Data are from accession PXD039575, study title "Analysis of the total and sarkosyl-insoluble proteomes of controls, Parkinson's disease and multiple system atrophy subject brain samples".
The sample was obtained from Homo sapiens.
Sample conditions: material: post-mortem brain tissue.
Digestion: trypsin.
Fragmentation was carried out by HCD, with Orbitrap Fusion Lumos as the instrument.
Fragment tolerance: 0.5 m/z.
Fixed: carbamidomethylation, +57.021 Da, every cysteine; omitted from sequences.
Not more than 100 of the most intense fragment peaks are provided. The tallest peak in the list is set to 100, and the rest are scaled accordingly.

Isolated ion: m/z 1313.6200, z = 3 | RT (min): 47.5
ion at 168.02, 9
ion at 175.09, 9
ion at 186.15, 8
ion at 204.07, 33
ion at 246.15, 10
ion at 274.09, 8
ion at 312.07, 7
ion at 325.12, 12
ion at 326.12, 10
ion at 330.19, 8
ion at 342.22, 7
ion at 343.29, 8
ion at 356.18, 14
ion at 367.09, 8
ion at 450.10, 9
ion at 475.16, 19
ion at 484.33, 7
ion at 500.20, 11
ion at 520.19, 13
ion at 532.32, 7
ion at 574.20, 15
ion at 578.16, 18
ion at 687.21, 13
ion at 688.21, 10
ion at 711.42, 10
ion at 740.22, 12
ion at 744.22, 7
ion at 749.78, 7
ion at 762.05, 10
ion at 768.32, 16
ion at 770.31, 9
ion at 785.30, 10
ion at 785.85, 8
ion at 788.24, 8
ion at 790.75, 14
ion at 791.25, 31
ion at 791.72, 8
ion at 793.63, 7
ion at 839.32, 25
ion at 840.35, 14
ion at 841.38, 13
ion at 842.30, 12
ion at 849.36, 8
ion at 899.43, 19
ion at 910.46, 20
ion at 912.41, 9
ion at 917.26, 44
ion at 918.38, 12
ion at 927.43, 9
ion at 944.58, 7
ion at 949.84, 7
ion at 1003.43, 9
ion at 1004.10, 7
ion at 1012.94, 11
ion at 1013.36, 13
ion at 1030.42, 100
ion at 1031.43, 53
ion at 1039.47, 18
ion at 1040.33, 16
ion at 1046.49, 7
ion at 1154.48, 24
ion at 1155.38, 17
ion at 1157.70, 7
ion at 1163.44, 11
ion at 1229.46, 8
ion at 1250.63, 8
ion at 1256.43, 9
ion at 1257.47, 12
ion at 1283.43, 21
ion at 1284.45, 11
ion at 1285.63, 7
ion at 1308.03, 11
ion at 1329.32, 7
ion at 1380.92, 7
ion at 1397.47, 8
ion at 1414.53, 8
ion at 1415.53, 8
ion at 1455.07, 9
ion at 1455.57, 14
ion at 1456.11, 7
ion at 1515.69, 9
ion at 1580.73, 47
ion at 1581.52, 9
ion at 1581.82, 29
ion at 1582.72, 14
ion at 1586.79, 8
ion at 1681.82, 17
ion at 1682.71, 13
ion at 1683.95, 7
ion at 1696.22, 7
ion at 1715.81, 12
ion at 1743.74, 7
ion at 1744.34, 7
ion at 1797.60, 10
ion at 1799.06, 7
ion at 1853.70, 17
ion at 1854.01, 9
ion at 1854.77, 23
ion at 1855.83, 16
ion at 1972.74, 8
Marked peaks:
mz,ion
1030.42,b10
1031.43,b10 isotope
1580.73,y15
917.26,b9
791.25,y15++
839.32,y8
1154.48,y11
1283.43,y12
910.46,y9
475.16,y4
1039.47,y10
1155.38,y11 isotope
1681.82,y16
1853.70,y18
768.32,y7
574.20,y5
356.18,y6++ or y3-H2O
1455.57,y29++
840.35,y8 isotope
1682.71,y16 isotope
687.21,b7
520.19,y10++
1013.36,b10-NH3
1715.81,b17
918.38,b9 isotope
325.12,b4
1012.94,y20++
1284.45,y12 isotope
711.42,y6
246.15,y2
175.09,y1
1003.43,y20-H2O++
770.31,b8-H2O
1256.43,b12
927.43,y18++
1397.47,b14-NH3 or y28-H2O++
1415.53,b14 isotope
788.24,b8
1414.53,b14
1229.46,y36+++
1586.79,b16
1972.74,b20
1743.74,y34++
Best hit: (pyro)-QAAAQPHTEIPEGTTAEEAGIGDTPSLEDEAAGHVTQAR
Chance of being right: 0.99
Mods: cyclisation to pyroglutamate on the N-terminus
Chemical formula: C164H256N48O65
Monoisotopic mass: 3937.8202 Da
Precursor mass error: +4.6 ppm
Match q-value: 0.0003
Neutral mass: 3937.838 Da
Stretches of unproven order: Q1-A3, P6-H7, P11-E12, G13-T14, T15-A16, E18-A19, G22-D23, P25-L27, T36-Q37